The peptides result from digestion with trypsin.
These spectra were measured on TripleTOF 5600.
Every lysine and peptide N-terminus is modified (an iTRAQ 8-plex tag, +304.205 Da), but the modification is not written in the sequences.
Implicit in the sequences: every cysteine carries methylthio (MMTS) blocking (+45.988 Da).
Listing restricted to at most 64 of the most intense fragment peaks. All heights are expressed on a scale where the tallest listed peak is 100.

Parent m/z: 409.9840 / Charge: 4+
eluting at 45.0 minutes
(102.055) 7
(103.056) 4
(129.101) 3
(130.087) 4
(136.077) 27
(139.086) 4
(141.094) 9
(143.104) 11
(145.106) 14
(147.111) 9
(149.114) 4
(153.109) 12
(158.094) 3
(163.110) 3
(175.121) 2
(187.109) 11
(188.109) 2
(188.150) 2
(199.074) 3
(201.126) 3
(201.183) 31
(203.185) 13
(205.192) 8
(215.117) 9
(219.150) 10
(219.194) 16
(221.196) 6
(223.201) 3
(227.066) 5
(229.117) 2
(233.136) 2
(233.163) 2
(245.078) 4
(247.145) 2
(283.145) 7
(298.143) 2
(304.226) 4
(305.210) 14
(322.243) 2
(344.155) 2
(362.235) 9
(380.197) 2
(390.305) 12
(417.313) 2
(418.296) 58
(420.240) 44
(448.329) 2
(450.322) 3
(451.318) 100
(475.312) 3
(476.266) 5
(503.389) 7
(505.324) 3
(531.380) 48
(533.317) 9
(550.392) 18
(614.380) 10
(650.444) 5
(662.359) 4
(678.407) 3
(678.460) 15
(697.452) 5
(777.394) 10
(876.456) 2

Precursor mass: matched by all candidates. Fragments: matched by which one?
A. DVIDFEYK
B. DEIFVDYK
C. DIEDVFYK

C, DIEDVFYK.

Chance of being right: 0.90
Peak assignments: 451.318: y1, 420.240: b1, 136.077: immonium Y, 305.210: cleaved tag, 614.380: y2, 777.394: b4, 533.317: b2, 102.055: immonium E, 662.359: b3, 505.324: a2, 876.456: b5